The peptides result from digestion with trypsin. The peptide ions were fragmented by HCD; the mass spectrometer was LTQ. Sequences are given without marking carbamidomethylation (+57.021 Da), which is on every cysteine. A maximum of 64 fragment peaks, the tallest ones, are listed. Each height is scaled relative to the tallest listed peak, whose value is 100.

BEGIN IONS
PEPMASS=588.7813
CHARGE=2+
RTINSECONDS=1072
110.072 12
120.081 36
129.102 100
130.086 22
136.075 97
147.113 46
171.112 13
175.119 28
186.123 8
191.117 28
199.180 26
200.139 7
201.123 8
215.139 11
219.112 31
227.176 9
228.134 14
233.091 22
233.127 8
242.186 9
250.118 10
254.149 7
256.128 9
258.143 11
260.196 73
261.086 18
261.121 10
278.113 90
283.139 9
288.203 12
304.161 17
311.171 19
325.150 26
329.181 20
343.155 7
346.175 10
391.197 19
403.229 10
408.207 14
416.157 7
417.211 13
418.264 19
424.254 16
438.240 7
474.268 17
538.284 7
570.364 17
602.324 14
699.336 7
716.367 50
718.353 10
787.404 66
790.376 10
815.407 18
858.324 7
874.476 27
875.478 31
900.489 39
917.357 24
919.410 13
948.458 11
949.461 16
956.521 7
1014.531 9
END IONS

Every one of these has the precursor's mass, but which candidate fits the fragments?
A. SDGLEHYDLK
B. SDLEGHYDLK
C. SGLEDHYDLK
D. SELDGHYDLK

Option C: SGLEDHYDLK.

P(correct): 99%
Interpreted peaks:
imm(H): 110.072
y1-H2O: 129.102
y1-NH3: 130.086
imm(Y): 136.075
y1: 147.113
y2-H2O: 242.186
b3: 258.143
y2: 260.196
internal DHY: 416.157
y4: 538.284
y6: 790.376
b8: 917.357
y7: 919.410